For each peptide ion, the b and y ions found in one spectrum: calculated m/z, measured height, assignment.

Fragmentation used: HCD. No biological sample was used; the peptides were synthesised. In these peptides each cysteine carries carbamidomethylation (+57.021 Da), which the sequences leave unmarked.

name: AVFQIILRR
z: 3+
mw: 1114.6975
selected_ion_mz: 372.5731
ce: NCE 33
peak_mz: [171.11, 175.12, 222.66, 279.20, 331.22, 335.74, 399.77, 444.30, 473.30, 522.84, 557.39, 670.47, 798.53]
RelativeIntensity: [9, 34, 1, 3, 2, 10, 24, 6, 100, 9, 10, 11, 3]
ann: ["b2", "y1", "y3^2", "y4^2", "y2", "y5^2", "y6^2", "y3", "y7^2", "y8^2", "y4", "y5", "y6"]

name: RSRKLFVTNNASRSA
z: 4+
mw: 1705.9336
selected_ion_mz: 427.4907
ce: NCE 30
peak_mz: [177.09, 263.50, 321.21, 330.21, 333.19, 368.22, 394.75, 406.24, 420.22, 429.91, 444.28, 491.26, 494.81, 551.83, 605.30, 608.85, 719.34]
RelativeIntensity: [4, 3, 11, 3, 18, 4, 10, 2, 100, 3, 16, 39, 15, 68, 13, 39, 3]
ann: ["y2", "b6^3", "b5^2", "b8^3", "y3", "b9^3", "b6^2", "b10^3", "y4", "b11^3", "b7^2", "y5", "b8^2", "b9^2", "y6", "b10^2", "y7"]

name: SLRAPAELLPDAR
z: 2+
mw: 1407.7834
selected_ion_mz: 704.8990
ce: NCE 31
peak_mz: [175.12, 201.12, 246.16, 357.22, 361.18, 363.20, 419.74, 428.26, 458.24, 476.28, 491.27, 526.79, 571.32, 604.84, 661.38, 684.40, 725.39, 813.45, 838.48, 884.48, 951.56, 981.54, 1052.57, 1163.64, 1234.68]
RelativeIntensity: [7, 2, 100, 8, 1, 1, 1, 3, 4, 1, 1, 1, 2, 1, 1, 6, 7, 1, 3, 1, 9, 12, 8, 65, 2]
ann: ["y1", "b2", "y2", "b3", "y3", "b7^2", "b8^2", "b4", "y4", "b9^2", "y9^2", "y10^2", "y5", "y11^2", "y12^2", "y6", "b7", "y7", "b8", "y8", "b9", "y9", "y10", "b11", "b12"]

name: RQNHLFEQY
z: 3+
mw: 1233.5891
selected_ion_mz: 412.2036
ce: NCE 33
peak_mz: [182.08, 268.64, 285.17, 325.18, 398.71, 399.21, 463.24, 527.26, 536.27, 649.35, 796.42, 925.46]
RelativeIntensity: [26, 51, 1, 60, 37, 28, 18, 1, 100, 25, 2, 4]
ann: ["y1", "b4^2", "b2", "b5^2", "b6^2", "b3", "b7^2", "b8^2", "b4", "b5", "b6", "b7"]

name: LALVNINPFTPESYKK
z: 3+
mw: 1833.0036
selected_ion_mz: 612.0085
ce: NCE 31
peak_mz: [147.11, 185.13, 275.21, 298.21, 376.20, 397.28, 426.73, 511.32, 525.30, 548.79, 605.81, 624.41, 654.35, 662.35, 719.37, 751.40, 768.91, 825.45, 852.45, 860.97, 999.51, 1096.57, 1210.61]
RelativeIntensity: [43, 92, 10, 44, 23, 10, 9, 19, 8, 30, 29, 13, 15, 18, 34, 100, 32, 23, 53, 18, 12, 69, 31]
ann: ["y1", "b2", "y2", "b3", "y6^2", "b4", "y7^2", "b5", "y4", "y9^2", "y10^2", "b6", "y5", "y11^2", "y12^2", "y6", "y13^2", "y14^2", "y7", "y15^2", "y8", "y9", "y10"]

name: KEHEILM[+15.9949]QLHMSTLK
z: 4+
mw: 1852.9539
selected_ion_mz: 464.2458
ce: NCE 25
peak_mz: [147.11, 262.63, 319.17, 375.71, 395.20, 406.55, 415.23, 425.89, 444.25, 449.23, 513.26, 524.25, 532.26, 552.78, 569.96, 575.96, 579.32, 609.32, 637.33, 638.33, 665.86, 797.89, 829.46]
RelativeIntensity: [26, 8, 9, 7, 16, 6, 6, 5, 100, 7, 18, 10, 5, 58, 7, 9, 32, 85, 6, 6, 9, 15, 5]
ann: ["y1", "b4^2", "b5^2", "b6^2", "b3", "y10^3", "y7^2", "b10^3", "y11^3", "b7^2", "b8^2", "b4", "b13^3", "y9^2", "b14^3", "y14^3", "y5", "y10^2", "b5", "b10^2", "y11^2", "b13^2", "y7"]

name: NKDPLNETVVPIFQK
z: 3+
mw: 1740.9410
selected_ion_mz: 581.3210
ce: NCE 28
peak_mz: [147.11, 243.15, 275.17, 316.69, 341.68, 358.17, 366.23, 406.20, 422.24, 455.22, 456.72, 506.26, 535.32, 555.79, 568.31, 632.38, 682.35, 731.45, 811.39, 830.51, 912.44, 931.56, 1011.51, 1060.60, 1110.58, 1174.65]
RelativeIntensity: [3, 6, 4, 21, 3, 7, 7, 7, 15, 3, 10, 3, 4, 1, 12, 100, 8, 42, 10, 21, 11, 12, 16, 3, 2, 1]
ann: ["y1", "b2", "y2", "y5^2", "b6^2", "b3", "y6^2", "b7^2", "y3", "b4", "b8^2", "b9^2", "y4", "b10^2", "b5", "y5", "b6", "y6", "b7", "y7", "b8", "y8", "b9", "y9", "b10", "y10"]

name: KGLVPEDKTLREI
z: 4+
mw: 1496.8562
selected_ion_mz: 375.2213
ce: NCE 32
peak_mz: [132.10, 186.12, 299.21, 316.19, 367.54, 380.24, 398.28, 417.25, 437.75, 438.25, 502.27, 530.33, 550.80, 631.38, 759.47, 874.50, 1003.54]
RelativeIntensity: [19, 13, 100, 2, 24, 7, 37, 21, 14, 4, 14, 31, 53, 51, 20, 30, 14]
ann: ["y1", "b2", "b3", "y5^2", "y9^3", "y6^2", "b4", "y3", "y7^2", "y11^3", "y8^2", "y4", "y9^2", "y5", "y6", "y7", "y8"]